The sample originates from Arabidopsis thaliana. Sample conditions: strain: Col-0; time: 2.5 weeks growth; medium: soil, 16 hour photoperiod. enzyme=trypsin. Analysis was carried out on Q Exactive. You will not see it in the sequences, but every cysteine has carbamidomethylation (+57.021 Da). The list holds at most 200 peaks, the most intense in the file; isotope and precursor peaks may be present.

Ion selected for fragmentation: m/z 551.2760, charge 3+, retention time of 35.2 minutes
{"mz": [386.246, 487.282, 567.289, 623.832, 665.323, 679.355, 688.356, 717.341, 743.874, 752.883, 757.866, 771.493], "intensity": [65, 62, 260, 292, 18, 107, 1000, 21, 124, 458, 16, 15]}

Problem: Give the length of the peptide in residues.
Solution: 13 amino acid residues.

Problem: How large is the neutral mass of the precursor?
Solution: Neutral mass: 1650.806 Da; formula: (m/z − 1.00728) × 3.

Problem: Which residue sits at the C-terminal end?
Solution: R, that is, arginine.

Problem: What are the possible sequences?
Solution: FEELCSDLLDRVR - firm, 99%

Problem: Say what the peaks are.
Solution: 386.246 [y6 2+]; 487.282 [y8 2+]; 567.289 [y9 2+]; 623.832 [y10 2+]; 679.355 [y11-H2O 2+]; 688.356 [y11 2+]; 743.874 [y12-H2O 2+]; 752.883 [y12 2+]; 771.493 [y6]